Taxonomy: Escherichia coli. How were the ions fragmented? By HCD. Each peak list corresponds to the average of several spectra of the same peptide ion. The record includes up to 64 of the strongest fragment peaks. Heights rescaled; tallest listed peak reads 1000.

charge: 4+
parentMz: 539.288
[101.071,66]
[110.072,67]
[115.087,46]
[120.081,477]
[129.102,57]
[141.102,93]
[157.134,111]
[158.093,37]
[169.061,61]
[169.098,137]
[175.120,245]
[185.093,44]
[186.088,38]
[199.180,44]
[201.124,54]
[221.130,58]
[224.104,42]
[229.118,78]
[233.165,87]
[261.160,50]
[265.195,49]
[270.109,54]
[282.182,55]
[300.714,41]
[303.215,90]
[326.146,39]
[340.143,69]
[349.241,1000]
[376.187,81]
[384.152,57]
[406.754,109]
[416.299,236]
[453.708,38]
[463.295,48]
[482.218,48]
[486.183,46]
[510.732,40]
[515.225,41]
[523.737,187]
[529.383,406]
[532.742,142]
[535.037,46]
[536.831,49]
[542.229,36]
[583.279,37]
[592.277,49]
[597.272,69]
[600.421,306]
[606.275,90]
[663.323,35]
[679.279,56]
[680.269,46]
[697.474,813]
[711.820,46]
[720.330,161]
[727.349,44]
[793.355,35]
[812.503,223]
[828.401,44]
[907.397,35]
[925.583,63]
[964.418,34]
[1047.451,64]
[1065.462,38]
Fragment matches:
175.12 → y1
303.22 → y2
416.30 → y3
529.38 → y4
265.20 → y4^2+
600.42 → y5
300.71 → y5^2+
697.47 → y6
349.24 → y6^2+
233.17 → y6^3+
812.50 → y7
406.75 → y7^2+
925.58 → y8
463.30 → y8^2+
536.83 → y9^2+
186.09 → b2
169.06 → b2-NH3
270.11 → b3-NH3
384.15 → b4-H2O
486.18 → b5-NH3
679.28 → b7-H2O
680.27 → b7-NH3
340.14 → b7-H2O^2+
793.36 → b8-NH3
907.40 → b9-NH3
453.71 → b9-H2O^2+
964.42 → b10-NH3
482.22 → b10-H2O^2+
1065.46 → b11-NH3
532.74 → b11-H2O^2+
606.28 → b12-H2O^2+
720.33 → b14-H2O^2+
101.07 → a1
158.09 → a2
535.04 → precursor-NH3^4+
141.10 → internal PA-CO
169.10 → internal PA
201.12 → internal LD-CO
229.12 → internal LD
261.16 → internal FL
282.18 → internal PAL
376.19 → internal FLD
110.07 → imm. H
120.08 → imm. F
Peptide: QGTDTGHLNGTFLDPALIKR
Estimated probability: 0.99
Modified residues: none
Molecular formula: C94H152N28O30
Monoisotopic mass: 2153.1229 Da
Intensity explained: 84%
Residues whose order the peaks leave open: Q1-G2, T3-T11